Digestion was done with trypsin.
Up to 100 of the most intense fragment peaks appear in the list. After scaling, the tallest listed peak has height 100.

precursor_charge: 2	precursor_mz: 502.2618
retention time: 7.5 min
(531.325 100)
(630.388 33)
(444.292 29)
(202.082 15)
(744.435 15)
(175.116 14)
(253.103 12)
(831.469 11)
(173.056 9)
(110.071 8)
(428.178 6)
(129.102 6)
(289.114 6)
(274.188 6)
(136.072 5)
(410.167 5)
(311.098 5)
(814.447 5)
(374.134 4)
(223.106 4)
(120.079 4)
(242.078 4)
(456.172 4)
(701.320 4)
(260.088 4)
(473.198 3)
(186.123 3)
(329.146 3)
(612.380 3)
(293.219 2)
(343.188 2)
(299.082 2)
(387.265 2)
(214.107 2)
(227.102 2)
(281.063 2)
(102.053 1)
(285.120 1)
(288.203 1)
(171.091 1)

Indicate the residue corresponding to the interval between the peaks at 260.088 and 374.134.
The observed gap, 114.046, agrees with the residue mass of asparagine (N), 114.043.

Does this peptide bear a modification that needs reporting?
None.

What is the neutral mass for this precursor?
Using (m/z − 1.00728) × 2, the mass is 1002.509 Da.

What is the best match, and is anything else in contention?
GDSNVSGIVR
Reliability: 99%

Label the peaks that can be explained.
173.056 [b2], 175.116 [y1], 202.082 [int SN], 242.078 [b3-H2O], 260.088 [b3], 274.188 [y2], 374.134 [b4], 387.265 [y3], 444.292 [y4], 456.172 [b5-NH3], 473.198 [b5], 531.325 [y5], 612.380 [y6-H2O], 630.388 [y6], 744.435 [y7], 814.447 [y8-NH3], 831.469 [y8]

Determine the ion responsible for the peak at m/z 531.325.
m/z 531.325 = y5; the last 5 residues (SGIVR), charge 1+.

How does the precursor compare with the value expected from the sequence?
We calculate m/z 502.2620, so the error is -0.4 ppm.

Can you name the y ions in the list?
y1, y2, y3, y4, y5, y6, y7 and y8.

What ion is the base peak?
The signal at m/z 531.325 corresponds to y5, namely the last 5 residues (SGIVR), charge 1+.